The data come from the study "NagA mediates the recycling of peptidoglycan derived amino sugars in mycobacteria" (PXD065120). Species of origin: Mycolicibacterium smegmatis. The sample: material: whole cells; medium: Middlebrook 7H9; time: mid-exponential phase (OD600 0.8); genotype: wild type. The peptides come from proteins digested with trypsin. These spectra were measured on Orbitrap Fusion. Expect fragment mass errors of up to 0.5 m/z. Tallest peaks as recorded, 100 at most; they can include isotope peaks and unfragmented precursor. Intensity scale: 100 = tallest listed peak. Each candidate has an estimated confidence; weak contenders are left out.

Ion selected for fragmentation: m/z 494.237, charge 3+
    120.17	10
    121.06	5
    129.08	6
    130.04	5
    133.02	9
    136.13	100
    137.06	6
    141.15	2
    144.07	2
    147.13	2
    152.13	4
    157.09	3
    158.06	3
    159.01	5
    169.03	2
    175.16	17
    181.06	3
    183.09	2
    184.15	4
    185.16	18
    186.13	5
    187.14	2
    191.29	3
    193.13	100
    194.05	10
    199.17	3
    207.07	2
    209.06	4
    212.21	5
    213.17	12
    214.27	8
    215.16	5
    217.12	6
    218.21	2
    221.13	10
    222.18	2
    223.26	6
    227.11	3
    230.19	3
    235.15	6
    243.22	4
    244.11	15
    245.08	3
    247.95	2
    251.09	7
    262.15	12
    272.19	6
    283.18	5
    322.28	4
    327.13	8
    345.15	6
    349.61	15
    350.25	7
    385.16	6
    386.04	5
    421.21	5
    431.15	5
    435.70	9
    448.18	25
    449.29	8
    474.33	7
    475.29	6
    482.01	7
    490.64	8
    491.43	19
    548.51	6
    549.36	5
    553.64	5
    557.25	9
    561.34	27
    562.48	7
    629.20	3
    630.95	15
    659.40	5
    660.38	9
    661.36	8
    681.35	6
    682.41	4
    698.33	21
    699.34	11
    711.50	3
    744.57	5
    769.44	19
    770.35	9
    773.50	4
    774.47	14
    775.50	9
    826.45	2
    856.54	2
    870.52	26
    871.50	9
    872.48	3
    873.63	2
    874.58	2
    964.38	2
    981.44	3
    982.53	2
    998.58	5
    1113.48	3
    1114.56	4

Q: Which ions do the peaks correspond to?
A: y1 +R at 175.16, y2 +S at 262.15, y3 +W at 448.18, y4 +L at 561.34, y5 +H at 698.33, y6 +A at 769.44, y7 +T at 870.52, y7++ at 435.70, y8 +Q at 998.58, y9 +D at 1113.48, y9++ at 557.25, y10++ +F at 630.95, b2 +GY at 221.13, y1-H2O at 157.09, y2-H2O at 244.11, y5-NH3 at 681.35, a2 at 193.13, imm(F) at 120.17, imm(Y) at 136.13, y3 M+1 at 449.29, y4 M+1 at 562.48, y5 M+1 at 699.34, y6 M+1 at 770.35, y7 M+1 at 871.50

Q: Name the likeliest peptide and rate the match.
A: GYFDQTAHLWSR
Confidence: very strong, 99%